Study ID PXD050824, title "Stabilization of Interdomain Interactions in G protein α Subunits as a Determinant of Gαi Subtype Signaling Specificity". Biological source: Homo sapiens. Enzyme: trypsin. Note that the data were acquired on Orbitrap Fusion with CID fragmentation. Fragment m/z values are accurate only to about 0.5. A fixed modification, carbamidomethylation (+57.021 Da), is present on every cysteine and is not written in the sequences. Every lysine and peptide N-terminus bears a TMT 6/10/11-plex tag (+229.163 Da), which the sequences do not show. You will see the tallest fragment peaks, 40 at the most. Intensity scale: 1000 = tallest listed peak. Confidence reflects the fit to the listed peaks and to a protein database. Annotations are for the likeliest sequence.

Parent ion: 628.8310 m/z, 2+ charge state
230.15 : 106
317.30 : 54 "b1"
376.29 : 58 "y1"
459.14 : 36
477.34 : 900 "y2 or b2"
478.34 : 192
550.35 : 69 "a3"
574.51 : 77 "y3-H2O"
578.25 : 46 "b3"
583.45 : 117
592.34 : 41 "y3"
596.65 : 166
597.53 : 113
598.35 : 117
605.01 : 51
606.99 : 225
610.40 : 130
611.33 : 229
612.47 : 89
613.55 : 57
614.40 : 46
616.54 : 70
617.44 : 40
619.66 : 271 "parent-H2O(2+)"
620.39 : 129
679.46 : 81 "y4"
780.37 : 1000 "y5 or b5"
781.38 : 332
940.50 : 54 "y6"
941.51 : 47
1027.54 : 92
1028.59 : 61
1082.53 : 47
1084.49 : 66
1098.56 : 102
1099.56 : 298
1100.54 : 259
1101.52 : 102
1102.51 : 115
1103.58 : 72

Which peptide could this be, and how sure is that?
SCTSDTK, probability 99%

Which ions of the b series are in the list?
b1 and b3.

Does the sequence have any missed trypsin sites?
Zero missed sites.

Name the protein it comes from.
Inward rectifier potassium channel 16 (KCNJ16, Q9NPI9), residues 362 to 368; it is shared, with other genes numbering 2.